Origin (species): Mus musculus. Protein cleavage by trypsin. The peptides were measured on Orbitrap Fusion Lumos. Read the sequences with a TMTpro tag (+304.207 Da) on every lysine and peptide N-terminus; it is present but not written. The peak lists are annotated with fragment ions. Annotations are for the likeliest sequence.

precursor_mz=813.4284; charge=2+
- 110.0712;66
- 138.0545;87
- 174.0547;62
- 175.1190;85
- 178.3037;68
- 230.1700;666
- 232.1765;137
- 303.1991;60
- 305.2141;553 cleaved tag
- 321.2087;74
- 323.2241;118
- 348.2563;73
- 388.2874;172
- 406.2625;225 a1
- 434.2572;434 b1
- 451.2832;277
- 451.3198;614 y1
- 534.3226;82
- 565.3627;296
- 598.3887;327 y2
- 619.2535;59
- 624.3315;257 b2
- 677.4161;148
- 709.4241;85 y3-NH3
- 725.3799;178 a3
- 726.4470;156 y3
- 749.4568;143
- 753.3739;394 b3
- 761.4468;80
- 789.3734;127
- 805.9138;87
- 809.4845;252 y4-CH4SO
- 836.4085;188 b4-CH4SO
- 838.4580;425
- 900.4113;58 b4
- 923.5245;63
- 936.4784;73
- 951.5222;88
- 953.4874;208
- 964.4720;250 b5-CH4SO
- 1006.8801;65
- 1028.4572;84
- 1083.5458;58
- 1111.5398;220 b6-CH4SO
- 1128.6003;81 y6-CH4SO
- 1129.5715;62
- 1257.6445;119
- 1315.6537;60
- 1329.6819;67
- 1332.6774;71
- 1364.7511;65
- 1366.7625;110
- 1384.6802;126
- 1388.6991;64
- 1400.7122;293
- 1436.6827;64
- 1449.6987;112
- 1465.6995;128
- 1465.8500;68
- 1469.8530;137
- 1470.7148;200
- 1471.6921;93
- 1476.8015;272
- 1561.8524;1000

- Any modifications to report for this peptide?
  Yes. Modification(s): oxidation to kynurenine on W2 and oxidation on M4.

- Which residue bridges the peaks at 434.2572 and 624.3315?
  The match is tryptophan (W) with oxidation to kynurenine: gap 190.0743, residue mass 190.0742.

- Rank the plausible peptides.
  EW[Trp->Kynurenin]EM[Oxidation]QFK, probability 0.90

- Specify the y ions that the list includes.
  y1, y2 and y3.